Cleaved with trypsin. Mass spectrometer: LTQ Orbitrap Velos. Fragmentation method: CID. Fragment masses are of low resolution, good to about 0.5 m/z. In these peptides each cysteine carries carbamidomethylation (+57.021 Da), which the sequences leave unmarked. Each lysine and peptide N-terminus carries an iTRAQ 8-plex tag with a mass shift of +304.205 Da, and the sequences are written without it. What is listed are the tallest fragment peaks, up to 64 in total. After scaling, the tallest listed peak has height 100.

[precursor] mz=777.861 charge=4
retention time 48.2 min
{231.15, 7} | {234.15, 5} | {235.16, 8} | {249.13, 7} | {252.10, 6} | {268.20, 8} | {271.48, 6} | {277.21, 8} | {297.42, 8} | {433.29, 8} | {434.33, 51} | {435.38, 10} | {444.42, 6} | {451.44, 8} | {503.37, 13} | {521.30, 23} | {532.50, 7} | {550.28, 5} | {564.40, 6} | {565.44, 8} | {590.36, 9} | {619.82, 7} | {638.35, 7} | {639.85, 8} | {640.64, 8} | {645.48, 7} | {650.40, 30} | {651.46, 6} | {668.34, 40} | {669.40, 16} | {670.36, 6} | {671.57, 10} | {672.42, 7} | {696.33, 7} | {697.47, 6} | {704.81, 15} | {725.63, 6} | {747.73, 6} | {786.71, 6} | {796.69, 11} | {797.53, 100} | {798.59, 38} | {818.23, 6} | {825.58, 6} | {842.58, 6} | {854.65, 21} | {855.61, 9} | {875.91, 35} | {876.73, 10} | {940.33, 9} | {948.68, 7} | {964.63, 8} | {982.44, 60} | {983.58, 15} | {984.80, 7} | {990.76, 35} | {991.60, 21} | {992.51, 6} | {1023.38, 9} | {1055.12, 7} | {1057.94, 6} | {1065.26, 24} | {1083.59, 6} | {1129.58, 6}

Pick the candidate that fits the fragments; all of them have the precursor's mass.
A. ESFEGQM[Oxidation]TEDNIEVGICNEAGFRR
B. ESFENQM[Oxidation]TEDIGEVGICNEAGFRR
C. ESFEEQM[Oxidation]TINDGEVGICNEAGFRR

(A)
Matches among the b and y ions: 15 for A, 9 for B and 9 for C.

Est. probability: 0.99
What each peak is: 268.20 [y4^2+], 434.33 [b1], 435.38 [b1 13C], 503.37 [b2-H2O], 521.30 [b2], 590.36 [y10^2+], 639.85 [y11^2+], 650.40 [b3-H2O], 651.46 [b3-H2O 13C], 668.34 [b3], 669.40 [b3 13C], 704.81 [y12^2+], 797.53 [b4], 798.59 [b4 13C], 818.23 [y14^2+], 854.65 [b5], 855.61 [b5 13C], 875.91 [y15^2+], 940.33 [y16^2+], 982.44 [b6], 983.58 [b6 13C], 990.76 [y17^2+], 1129.58 [b7]